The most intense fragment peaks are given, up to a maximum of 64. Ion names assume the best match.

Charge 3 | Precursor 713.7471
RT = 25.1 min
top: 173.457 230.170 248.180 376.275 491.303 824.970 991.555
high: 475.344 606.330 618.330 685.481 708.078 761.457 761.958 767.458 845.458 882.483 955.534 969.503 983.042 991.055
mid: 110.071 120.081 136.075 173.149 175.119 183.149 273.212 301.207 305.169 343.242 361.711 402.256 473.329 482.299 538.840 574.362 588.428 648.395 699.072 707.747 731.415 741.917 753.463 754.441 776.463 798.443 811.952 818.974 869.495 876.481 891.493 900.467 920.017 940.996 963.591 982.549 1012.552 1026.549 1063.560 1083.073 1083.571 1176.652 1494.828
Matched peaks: 376.28 (y_1), 491.30 (y_2), 606.33 (y_3), 963.59 (y_4), 482.30 (y_4^2), 538.84 (y_5^2), 574.36 (y_6^2), 761.46 (y_9^2), 818.97 (y_10^2), 869.50 (y_11^2), 920.02 (y_12^2), 301.21 (b_1), 402.26 (b_2), 618.33 (b_4), 731.42 (b_5), 845.46 (b_6), 1063.56 (b_8), 1176.65 (b_9), 767.46 (b_10^2), 824.97 (b_11^2), 882.48 (b_12^2), 273.21 (a_1), 707.75 (prec-H2O^3), 708.08 (prec-NH3^3), 120.08 (immonium F), 230.17 (whole tag), 761.96 (y_9^2 iso1)
Peptide matches: {"(+229.16)-ATTDLNFALK(+229.16)N(+0.98)DK(+229.16)": 0.99}
PTMs: a TMT 6/10/11-plex tag on the N-terminus, a TMT 6/10/11-plex tag on K10, deamidation on N11 and a TMT 6/10/11-plex tag on K13
Elemental formula: C87[13C]12H162N19[15N]3O29
Protein: Equatorin (EQTN, Q9NQ60)
Position in protein: 86-98
Protein's organism: Homo sapiens
Observed mass: 2138.219 Da

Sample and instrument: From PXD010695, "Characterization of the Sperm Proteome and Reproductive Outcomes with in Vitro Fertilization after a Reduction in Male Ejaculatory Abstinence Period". This sample is of Homo sapiens origin. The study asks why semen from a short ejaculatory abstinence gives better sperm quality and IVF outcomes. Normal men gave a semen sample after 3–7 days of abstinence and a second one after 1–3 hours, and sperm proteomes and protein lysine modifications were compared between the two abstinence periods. Experimental condition: material: sperm from semen; clinical group: normal. Enzyme used for proteolysis: trypsin. Mass spectrometer Orbitrap Fusion, fragmentation HCD.